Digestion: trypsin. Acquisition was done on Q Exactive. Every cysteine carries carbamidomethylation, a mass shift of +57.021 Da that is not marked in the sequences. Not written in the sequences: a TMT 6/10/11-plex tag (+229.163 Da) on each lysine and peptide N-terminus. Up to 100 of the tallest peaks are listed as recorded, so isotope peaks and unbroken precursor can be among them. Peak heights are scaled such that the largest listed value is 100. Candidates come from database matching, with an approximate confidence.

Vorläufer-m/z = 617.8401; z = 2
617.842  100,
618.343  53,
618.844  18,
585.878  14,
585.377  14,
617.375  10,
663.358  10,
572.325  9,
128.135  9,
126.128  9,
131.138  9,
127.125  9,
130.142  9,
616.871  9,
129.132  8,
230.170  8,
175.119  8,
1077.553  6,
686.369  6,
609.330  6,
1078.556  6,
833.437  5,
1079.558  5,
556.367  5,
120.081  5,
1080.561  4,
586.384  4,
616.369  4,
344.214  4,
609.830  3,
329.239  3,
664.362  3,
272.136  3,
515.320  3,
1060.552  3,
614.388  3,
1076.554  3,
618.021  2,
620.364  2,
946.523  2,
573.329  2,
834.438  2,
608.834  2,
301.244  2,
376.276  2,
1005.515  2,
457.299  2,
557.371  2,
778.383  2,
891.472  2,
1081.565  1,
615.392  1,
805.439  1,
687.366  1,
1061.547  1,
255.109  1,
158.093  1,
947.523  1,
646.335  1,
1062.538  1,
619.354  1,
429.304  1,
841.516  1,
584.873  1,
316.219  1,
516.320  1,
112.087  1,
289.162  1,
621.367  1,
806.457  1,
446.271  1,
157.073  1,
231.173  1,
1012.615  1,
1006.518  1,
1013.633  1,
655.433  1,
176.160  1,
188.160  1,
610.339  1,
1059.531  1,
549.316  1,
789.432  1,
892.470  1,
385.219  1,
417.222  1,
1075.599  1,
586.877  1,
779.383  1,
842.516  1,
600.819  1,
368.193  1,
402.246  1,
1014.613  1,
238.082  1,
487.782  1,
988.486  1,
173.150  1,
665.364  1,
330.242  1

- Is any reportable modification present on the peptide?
  Negative.

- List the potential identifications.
  NIDNFLNR, near certain

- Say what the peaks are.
  175.119 [y1], 289.162 [y2], 402.246 [y3], 549.316 [y4], 663.358 [y5], 778.383 [y6], 891.472 [y7], 344.214 [b1], 457.299 [b2], 572.325 [b3], 686.369 [b4], 833.437 [b5], 946.523 [b6], 158.093 [y1-NH3], 272.136 [y2-NH3], 385.219 [y3-NH3], 646.335 [y5-NH3], 316.219 [a1], 429.304 [a2], 805.439 [a5], 608.834 [p-H2O++], 609.330 [p-NH3++], 617.842 [p++], 112.087 [immonium R-NH3], 120.081 [immonium F], 230.170 [intact tag], 126.128 [reporter ion], 127.125 [reporter ion], 128.135 [reporter ion], 129.132 [reporter ion], 130.142 [reporter ion], 131.138 [reporter ion], 231.173 [intact tag M+1], 573.329 [b3 M+1], 609.830 [p-NH3++ M+1], 618.343 [p++ M+1], 618.844 [p++ M+2], 664.362 [y5 M+1], 665.364 [y5 M+2], 687.366 [b4 M+1], 779.383 [y6 M+1], 834.438 [b5 M+1], 892.470 [y7 M+1], 947.523 [b6 M+1]

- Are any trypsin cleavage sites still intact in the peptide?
  No site was missed.

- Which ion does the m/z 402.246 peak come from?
  That peak, m/z 402.246, is y3: the last 3 residues (LNR), charge 1+.

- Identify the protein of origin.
  Rho-associated protein kinase 2 (Rock2, P70336), residues 67 to 74.

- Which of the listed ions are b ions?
  b1, b2, b3, b4, b5 and b6.